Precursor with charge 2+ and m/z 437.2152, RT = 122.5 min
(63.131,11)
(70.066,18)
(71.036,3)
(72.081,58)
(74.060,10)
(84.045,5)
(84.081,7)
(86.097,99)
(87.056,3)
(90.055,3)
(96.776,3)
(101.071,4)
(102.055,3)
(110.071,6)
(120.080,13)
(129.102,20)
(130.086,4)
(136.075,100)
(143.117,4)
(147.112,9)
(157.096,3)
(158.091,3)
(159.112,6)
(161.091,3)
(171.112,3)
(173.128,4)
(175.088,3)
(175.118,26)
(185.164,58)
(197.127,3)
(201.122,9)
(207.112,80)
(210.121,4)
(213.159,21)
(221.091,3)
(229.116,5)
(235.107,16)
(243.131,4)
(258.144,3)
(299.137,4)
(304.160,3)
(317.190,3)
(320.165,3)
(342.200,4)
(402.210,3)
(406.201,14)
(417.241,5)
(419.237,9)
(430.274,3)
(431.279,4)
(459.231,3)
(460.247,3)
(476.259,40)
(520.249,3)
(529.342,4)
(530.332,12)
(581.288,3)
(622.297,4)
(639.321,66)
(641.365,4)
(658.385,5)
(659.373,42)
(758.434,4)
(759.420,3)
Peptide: AYYGPFR
Probability: 0.90
Modified residues: none | Molecular formula: C43H56N10O10 | Calculated mass: 872.4181 Da | Mass error: -2.6 ppm | Explained intensity: 43% | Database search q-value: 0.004 | Observed mass: 872.416 Da | Specificity: one end was not made by the enzyme
Peak labels:
70.066: P immonium
120.080: F immonium
136.075: Y immonium
158.091: y1-NH3
175.118: y1
207.112: a2
221.091: internal-YG
235.107: b2
320.165: y5++
402.210: y3-NH3
419.237: y3
459.231: y4-NH3
476.259: y4
622.297: y5-NH3
639.321: y5

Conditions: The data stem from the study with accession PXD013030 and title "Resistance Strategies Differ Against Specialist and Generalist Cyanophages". Recorded for this sample: organism: Synechococcus; treatment: cyanophage infection. The protein sample was treated with trypsin for digestion. Spectra from Q Exactive, fragmentation method HCD.